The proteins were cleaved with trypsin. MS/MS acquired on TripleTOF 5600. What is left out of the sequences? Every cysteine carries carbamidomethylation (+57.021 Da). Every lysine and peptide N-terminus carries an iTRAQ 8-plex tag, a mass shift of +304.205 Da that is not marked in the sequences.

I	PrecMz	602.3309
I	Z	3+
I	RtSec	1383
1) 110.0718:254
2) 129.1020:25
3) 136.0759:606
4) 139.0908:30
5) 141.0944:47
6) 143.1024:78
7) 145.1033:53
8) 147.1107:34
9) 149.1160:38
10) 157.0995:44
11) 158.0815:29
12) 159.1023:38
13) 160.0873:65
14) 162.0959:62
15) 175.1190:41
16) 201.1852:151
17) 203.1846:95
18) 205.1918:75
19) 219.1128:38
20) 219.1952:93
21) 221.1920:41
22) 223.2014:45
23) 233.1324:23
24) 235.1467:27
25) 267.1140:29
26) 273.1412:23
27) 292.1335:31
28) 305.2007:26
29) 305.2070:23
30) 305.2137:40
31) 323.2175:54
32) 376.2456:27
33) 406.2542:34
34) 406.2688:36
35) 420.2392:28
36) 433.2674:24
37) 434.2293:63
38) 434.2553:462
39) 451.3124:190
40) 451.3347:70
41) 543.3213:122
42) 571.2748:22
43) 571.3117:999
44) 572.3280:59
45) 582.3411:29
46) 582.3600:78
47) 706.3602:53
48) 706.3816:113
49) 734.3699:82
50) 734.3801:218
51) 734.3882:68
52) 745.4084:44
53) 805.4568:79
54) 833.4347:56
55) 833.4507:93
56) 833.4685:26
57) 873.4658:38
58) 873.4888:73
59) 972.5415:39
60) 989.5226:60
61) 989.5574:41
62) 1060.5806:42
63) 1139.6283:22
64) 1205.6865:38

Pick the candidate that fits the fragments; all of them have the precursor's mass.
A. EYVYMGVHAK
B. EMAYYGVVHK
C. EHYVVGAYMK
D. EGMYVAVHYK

Answer C: EHYVVGAYMK. How many b and y ions does each candidate match? 2 for A, 2 for B, 11 for C and 2 for D.

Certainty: very high
Labelled peaks: 110.0718 is imm. H, 136.0759 is imm. Y, 305.2137 is whole tag, 406.2542 is a1, 434.2553 is b1, 451.3124 is y1, 543.3213 is a2, 571.3117 is b2, 582.3600 is y2, 706.3816 is a3, 734.3801 is b3, 745.4084 is y3, 805.4568 is a4, 833.4507 is b4, 873.4888 is y5, 972.5415 is y6, 989.5226 is b6, 1060.5806 is b7